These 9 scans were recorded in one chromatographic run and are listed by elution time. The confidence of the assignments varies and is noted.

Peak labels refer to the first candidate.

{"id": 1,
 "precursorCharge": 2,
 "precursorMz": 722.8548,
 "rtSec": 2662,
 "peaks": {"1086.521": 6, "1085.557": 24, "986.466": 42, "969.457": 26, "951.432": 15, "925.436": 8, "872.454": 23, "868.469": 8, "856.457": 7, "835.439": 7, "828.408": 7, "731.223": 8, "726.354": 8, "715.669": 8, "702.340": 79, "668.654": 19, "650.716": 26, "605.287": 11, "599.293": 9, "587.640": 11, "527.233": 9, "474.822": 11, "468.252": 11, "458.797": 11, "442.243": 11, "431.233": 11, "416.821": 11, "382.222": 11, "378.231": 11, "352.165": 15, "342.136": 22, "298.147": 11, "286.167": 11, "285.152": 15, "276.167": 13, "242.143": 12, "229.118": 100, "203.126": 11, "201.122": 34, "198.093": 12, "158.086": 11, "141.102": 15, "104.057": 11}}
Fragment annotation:
276.167  y2 +TR
605.287  y5 +AEE
702.340  y6 +P
872.454  y8 +GL
1085.557  y10 +VN
229.118  b2 +VE
969.457  y9-NH3
726.354  b7-NH3
201.122  a2
Top hit: VEMVNGLPAEETR
Estimated confidence: secure, 99%
Modifications: none; Chemical formula: C60H101N17O22S; Calculated mass: 1443.7028 Da; Error: -5.3 ppm; Matched intensity: 43%; Precursor neutral mass: 1443.695 Da

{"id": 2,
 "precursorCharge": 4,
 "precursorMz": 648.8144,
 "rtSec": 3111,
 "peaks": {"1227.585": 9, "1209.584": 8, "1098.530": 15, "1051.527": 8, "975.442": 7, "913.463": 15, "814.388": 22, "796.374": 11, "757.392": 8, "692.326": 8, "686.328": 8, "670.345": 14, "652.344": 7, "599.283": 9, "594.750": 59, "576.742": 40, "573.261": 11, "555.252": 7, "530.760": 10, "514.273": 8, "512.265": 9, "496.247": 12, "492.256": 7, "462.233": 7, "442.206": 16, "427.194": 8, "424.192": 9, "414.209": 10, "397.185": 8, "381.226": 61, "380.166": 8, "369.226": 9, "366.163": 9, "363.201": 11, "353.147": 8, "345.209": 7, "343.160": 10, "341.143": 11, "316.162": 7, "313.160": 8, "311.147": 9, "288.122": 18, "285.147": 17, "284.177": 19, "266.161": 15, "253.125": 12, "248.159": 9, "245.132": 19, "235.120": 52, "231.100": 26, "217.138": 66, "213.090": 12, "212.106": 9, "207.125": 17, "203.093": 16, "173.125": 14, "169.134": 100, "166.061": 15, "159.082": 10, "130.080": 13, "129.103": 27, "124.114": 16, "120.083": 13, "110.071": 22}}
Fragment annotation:
381.226  y3 +PHK
512.265  y4 +M
670.345  y6 +SA
253.125  y7(3+) +S
814.388  y8 +G
913.463  y9 +V
1098.530  y11 +GQ
1227.585  y12 +E
245.132  b2 +LM
129.103  y1-H2O
266.161  y2-H2O
796.374  y8-H2O
1209.584  y12-H2O
686.328  b7-H2O
217.138  a2
288.122  internal GTE
366.163  internal MPH
462.233  internal EGFK
110.071  Imm-H
120.083  Imm-F
Top hit: LMAGTETVTEGFKEGQVGSSAMPHK
Estimated confidence: probable, 90%
Modifications: none; Chemical formula: C110H178N30O38S2; Calculated mass: 2591.2360 Da; Error: -2.9 ppm; Matched intensity: 36%; Precursor neutral mass: 2591.228 Da

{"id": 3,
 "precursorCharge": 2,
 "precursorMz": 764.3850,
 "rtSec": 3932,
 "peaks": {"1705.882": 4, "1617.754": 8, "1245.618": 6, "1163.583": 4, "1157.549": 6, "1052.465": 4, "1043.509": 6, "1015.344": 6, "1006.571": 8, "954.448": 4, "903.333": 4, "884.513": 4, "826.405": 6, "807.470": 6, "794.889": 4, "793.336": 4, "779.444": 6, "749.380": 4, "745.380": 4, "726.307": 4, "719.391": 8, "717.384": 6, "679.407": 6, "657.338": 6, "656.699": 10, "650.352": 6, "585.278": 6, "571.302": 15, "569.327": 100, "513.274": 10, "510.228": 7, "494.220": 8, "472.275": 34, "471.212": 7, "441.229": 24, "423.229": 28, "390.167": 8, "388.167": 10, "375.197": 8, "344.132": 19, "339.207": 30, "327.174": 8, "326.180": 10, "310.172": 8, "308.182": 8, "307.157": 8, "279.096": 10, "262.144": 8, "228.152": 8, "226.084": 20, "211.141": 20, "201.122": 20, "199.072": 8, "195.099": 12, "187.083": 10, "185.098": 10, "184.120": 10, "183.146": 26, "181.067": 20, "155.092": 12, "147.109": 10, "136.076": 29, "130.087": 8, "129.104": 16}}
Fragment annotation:
262.144  y2 +DK
472.275  y4 +PL
569.327  y5 +P
129.104  y1-H2O
130.087  y1-NH3
779.444  y7-NH3
226.084  b2-H2O
136.076  Imm-Y
Top hit: ENYDPIQVPPLDK
Estimated confidence: probable, 90%
Modifications: none; Chemical formula: C69H106N16O23; Calculated mass: 1526.7617 Da; Error: -4.1 ppm; Matched intensity: 29%; Precursor neutral mass: 1526.755 Da

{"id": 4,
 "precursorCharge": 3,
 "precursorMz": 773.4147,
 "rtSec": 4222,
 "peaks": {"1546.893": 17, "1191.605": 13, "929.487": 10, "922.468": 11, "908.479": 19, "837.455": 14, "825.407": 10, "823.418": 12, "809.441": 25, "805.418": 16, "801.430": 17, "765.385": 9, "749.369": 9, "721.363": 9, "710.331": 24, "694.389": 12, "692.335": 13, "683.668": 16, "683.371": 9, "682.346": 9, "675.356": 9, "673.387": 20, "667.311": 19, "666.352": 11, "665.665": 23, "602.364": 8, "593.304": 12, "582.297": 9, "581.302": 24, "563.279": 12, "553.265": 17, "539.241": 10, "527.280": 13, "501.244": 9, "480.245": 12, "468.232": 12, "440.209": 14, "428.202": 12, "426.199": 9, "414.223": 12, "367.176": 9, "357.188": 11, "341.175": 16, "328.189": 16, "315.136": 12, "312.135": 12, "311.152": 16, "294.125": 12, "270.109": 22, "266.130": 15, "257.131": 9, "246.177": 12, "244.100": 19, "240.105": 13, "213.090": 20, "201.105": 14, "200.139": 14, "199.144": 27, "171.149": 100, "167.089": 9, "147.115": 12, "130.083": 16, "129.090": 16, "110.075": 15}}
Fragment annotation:
147.115  y1 +K
246.177  y2 +V
673.387  y6
929.487  y8 +QQ
199.144  b2 +VV
328.189  b3 +E
837.455  b8
908.479  b9 +A
823.418  b16(2+)
801.430  y15-NH3(2+)
171.149  a2
270.109  internal PDG
Top hit: VVELTTGHALPDGVQQAENLVK
Estimated confidence: probable, 90%
Modifications: none; Chemical formula: C101H168N28O34; Calculated mass: 2317.2278 Da; Error: -2.4 ppm; Matched intensity: 29%; Precursor neutral mass: 2317.222 Da

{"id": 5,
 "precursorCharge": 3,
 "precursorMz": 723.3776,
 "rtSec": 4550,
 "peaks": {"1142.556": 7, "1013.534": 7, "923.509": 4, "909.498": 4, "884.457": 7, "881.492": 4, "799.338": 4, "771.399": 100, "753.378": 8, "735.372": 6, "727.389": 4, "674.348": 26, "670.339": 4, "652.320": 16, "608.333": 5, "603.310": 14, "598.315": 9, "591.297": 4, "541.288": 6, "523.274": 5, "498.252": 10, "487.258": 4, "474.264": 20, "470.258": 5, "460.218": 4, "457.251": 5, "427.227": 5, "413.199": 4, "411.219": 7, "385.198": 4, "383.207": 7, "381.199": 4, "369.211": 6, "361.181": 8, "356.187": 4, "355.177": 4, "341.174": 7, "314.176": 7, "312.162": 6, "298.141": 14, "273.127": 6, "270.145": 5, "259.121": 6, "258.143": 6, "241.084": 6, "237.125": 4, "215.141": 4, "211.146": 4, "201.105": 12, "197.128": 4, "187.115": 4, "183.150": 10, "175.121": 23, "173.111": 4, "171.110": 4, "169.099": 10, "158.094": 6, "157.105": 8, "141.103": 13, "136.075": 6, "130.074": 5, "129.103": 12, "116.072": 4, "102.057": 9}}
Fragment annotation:
175.121  y1 +R
361.181  y3 +AD
474.264  y4 +L
603.310  y5 +E
674.348  y6 +A
771.399  y7 +P
1013.534  y9 +EI
1142.556  y10 +E
258.143  b3 +GVT
158.094  y1-NH3
753.378  y7-H2O
498.252  y9-H2O(2+)
608.333  b7-H2O
129.103  a2
141.103  internal PA-CO
169.099  internal PA
183.150  internal PI-CO
211.146  internal PI
298.141  internal PAE
369.211  internal TPIG
Top hit: GVTPIGTEATVEEIPAELADR
Estimated confidence: probable, 90%
Modifications: none; Chemical formula: C93H154N24O35; Calculated mass: 2167.1008 Da; Error: +4.7 ppm; Matched intensity: 55%; Precursor neutral mass: 2167.111 Da

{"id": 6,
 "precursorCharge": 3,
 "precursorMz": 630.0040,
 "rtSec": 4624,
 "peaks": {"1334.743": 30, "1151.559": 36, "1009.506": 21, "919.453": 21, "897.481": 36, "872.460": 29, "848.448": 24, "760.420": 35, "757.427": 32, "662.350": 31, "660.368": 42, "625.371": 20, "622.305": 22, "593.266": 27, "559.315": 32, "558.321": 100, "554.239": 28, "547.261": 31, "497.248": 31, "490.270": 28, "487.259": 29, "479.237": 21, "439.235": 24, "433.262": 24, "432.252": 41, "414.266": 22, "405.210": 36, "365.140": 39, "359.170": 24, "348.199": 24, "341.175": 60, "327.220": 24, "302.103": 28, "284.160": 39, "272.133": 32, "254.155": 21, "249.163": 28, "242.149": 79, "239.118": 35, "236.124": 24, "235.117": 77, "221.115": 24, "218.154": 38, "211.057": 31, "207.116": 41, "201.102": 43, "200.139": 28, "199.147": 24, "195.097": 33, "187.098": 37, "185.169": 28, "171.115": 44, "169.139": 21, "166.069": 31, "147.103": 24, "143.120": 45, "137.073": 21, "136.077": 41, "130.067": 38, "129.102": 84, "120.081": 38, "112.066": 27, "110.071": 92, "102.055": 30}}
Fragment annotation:
218.154  y2 +AK
414.266  y4 +PV
558.321  y6 +SG
171.115  b2 +GL
242.149  b3 +A
405.210  b4 +Y
129.102  y1-H2O
200.139  y2-H2O
143.120  a2
102.055  Imm-E
136.077  Imm-Y
Top hit: GLAYILVGEDGELSGPVAK
Estimated confidence: probable, 90%
Modifications: none; Chemical formula: C85H138N20O28; Calculated mass: 1886.9989 Da; Error: -4.6 ppm; Matched intensity: 24%; Precursor neutral mass: 1886.990 Da

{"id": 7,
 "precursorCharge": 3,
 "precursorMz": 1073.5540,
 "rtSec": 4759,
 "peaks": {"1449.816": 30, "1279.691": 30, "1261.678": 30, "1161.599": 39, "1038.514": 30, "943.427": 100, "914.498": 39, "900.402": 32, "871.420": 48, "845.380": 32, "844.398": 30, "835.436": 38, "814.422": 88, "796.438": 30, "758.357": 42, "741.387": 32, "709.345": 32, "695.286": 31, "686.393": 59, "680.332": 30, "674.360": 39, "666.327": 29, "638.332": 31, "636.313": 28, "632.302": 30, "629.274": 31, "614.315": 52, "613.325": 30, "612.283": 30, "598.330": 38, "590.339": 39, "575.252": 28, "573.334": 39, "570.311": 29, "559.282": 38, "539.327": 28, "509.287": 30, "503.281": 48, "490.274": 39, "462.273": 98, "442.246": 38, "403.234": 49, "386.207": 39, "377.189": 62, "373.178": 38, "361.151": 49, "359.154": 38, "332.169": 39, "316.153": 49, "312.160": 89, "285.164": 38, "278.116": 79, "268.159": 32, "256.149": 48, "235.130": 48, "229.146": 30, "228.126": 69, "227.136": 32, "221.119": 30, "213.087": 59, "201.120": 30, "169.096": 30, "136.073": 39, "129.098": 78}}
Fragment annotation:
403.234  y4
573.334  y6 +AV
278.116  b3 +GGY
377.189  b4 +V
490.274  b5 +L
201.120  y2-NH3
386.207  y4-NH3
835.436  y17-H2O(2+)
814.422  b16-NH3(2+)
462.273  a5
136.073  Imm-Y
Top hit: GGYVLVEGSKETPDVILMGSGSEVQLAVNAAK
Estimated confidence: uncertain, 60%
Competing matches: anything else, uncertain, 40%
Precursor neutral mass: 3217.640 Da

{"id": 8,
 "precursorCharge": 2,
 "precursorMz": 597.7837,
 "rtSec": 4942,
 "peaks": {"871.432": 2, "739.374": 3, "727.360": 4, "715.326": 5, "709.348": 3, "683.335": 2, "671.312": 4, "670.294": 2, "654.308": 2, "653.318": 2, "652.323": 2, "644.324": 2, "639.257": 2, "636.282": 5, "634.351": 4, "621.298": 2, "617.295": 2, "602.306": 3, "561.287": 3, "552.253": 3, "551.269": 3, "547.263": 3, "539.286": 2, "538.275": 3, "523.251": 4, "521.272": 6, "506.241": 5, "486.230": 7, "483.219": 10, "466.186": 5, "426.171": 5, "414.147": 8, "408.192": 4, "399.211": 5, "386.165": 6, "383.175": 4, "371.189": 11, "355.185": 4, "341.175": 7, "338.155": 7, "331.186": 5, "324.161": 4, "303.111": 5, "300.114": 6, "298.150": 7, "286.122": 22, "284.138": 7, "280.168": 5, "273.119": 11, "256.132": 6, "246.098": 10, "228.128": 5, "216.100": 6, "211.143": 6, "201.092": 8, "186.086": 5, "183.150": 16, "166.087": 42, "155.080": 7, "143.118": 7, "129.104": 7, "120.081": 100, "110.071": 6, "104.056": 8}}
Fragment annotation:
166.087  y1 +F
709.348  y7
286.122  b3 +MGP
399.211  b4 +L
486.230  b5 +S
671.312  b7 +QG
653.318  b7-H2O
273.119  internal SQG
303.111  internal GMGG
120.081  Imm-F
Top hit: MGPLSQGMGGLF
Estimated confidence: probable, 90%
Modifications: none; Chemical formula: C52H83N13O15S2; Calculated mass: 1193.5573 Da; Error: -3.7 ppm; Matched intensity: 42%; Precursor neutral mass: 1193.553 Da

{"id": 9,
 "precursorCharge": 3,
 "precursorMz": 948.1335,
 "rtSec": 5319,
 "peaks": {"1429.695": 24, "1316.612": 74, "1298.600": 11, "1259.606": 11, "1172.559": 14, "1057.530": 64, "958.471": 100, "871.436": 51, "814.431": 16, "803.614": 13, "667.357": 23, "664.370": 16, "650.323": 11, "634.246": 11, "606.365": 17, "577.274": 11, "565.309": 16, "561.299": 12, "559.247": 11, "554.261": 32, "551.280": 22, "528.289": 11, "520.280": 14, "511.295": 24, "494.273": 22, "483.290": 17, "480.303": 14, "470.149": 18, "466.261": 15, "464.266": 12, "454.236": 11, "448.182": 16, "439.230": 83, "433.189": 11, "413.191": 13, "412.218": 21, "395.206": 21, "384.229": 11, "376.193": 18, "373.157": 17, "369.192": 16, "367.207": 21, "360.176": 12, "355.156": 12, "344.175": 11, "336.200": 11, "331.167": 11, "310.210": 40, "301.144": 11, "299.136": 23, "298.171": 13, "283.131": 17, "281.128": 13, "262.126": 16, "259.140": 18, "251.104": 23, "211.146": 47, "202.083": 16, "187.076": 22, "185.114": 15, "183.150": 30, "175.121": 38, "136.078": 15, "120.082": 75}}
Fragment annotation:
175.121  y1 +R
439.230  y3 +YT
554.261  y4 +D
871.436  y7 +GFI
958.471  y8 +S
1057.530  y9 +V
1172.559  y10 +D
1259.606  y11 +S
1316.612  y12 +G
1429.695  y13 +L
202.083  b2 +NS
299.136  b3 +P
412.218  b4 +L
511.295  b5 +V
259.140  y2-NH3
650.323  y5-NH3
1298.600  y12-H2O
281.128  b3-H2O
606.365  b6-H2O
664.370  b7-NH3
183.150  internal PL-CO
211.146  internal PL
448.182  internal GENF
120.082  Imm-F
136.078  Imm-Y
Top hit: NSPLVIGVGEGENFLGSDVSGFIDYTR
Estimated confidence: secure, 99%
Modifications: none; Chemical formula: C126H192N32O43; Calculated mass: 2841.3821 Da; Error: -1.2 ppm; Matched intensity: 58%; Precursor neutral mass: 2841.379 Da

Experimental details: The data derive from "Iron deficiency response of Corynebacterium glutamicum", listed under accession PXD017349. The sample derives from Corynebacterium glutamicum ATCC 13032. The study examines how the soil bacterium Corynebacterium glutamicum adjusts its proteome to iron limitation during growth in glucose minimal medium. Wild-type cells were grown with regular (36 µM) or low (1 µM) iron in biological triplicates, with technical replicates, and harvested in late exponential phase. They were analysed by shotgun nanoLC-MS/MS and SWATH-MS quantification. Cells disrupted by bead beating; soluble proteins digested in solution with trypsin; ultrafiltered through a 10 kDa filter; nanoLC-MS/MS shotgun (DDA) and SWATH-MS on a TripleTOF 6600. Sample conditions: strain: ATCC 13032; genotype: wild type; material: cells; medium: glucose minimal medium; time: late exponential phase; treatment: regular iron; dose: 36 µM iron. The peptides come from proteins digested with trypsin. Spectra were acquired on TripleTOF 6600.